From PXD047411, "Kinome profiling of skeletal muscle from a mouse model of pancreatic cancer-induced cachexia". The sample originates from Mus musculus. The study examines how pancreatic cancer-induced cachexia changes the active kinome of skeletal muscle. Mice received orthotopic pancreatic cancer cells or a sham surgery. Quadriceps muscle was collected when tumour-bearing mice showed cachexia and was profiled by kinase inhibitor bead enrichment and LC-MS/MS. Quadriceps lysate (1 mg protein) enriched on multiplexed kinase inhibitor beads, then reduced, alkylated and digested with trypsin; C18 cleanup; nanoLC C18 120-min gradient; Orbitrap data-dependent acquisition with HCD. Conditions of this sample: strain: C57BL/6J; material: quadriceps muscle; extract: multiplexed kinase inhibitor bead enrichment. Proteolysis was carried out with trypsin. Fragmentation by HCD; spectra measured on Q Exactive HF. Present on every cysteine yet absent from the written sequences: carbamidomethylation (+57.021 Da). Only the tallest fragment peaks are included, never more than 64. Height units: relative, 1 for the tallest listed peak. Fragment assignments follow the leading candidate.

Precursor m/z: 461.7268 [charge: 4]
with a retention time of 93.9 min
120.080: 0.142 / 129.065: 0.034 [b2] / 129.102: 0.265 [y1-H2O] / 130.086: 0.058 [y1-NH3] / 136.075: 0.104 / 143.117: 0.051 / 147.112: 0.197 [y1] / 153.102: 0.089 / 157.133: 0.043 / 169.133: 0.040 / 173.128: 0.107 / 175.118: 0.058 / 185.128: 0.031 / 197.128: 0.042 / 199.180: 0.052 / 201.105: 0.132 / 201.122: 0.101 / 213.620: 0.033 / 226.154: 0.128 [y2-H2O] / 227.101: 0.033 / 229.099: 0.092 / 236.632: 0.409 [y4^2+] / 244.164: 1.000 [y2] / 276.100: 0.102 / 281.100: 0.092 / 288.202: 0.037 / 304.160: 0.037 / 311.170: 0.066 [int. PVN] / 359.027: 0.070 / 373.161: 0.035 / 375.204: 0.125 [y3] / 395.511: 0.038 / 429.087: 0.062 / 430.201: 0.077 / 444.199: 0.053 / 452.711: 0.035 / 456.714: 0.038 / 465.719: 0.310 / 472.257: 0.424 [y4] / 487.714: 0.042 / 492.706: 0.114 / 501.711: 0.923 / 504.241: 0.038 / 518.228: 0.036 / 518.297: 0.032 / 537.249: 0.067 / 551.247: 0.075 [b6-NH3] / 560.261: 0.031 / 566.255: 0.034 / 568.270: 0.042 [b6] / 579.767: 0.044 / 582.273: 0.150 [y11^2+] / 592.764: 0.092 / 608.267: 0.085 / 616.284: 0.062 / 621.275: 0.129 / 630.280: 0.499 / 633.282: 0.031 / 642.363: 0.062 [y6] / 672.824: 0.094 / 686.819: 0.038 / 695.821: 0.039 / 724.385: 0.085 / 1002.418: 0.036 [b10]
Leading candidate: AGEPVNIPADVTGLPMPK with a calcium ion in place of two protons (+37.947 Da) (unlocalised) (0.90)
Protein: Titin (Ttn, A2ASS6); Residues: 17201-17218; Taxon: Mus musculus; Precursor neutral mass: 1842.878 Da